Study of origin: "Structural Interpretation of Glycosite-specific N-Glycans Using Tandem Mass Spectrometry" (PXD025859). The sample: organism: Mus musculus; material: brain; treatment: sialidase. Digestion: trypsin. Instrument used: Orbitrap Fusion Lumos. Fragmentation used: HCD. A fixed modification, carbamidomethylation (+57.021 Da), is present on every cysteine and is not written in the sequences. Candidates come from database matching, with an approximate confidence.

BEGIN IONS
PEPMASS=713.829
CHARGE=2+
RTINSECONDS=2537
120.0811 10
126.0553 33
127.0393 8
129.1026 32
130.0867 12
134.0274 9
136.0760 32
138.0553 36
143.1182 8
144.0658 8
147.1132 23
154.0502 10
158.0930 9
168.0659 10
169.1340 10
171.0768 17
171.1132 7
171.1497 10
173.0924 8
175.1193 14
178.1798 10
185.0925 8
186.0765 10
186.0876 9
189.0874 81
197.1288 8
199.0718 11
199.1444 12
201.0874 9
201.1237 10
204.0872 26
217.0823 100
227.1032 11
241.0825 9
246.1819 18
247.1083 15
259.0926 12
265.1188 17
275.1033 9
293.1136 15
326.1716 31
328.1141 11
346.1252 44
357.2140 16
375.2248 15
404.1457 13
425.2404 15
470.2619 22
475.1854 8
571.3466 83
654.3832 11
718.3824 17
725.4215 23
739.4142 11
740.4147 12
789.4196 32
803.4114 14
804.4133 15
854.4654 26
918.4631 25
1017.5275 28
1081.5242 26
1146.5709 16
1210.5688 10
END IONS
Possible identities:
1) SEEYEAM(+15.99)PVEVK (confident, 99%)
PTMs: oxidation on M7
Formula: C61H95N13O24S
Intensity explained: 68%
Cleavages seen: 9 of 11
Measured neutral mass: 1425.643 Da
Order taken from the database: S1-E2, P8-V9
What each peak is: 217.0823 (b2); 571.3466 (y5); 189.0874 (a2); 346.1252 (b3); 789.4196 (y7); 129.1026 (y1-H2O); 136.0760 (immonium Y); 326.1716 (int(PVE)); 1017.5275 (y9-CH4SO); 854.4654 (y8-CH4SO); 1081.5242 (y9); 918.4631 (y8); 725.4215 (y7-CH4SO); 147.1132 (y1); 246.1819 (y2); 718.3824 (y6); 265.1188 (int(EY-CO)); 1146.5709 (y10-CH4SO); 357.2140 (y3-H2O); 293.1136 (int(EY)); 425.2404 (int(PVEV)); 375.2248 (y3); 130.0867 (y1-NH3); 259.0926 (int(EE)); 654.3832 (y6-CH4SO); 199.0718 (b2-H2O); 328.1141 (b3-H2O); 169.1340 (int(PV-CO)); 1210.5688 (y10); 241.0825 (int(EE-H2O)); 201.0874 (int(EA)); 275.1033 (int(EY-H2O)); 173.0924 (int(EA-CO)); 197.1288 (int(PV))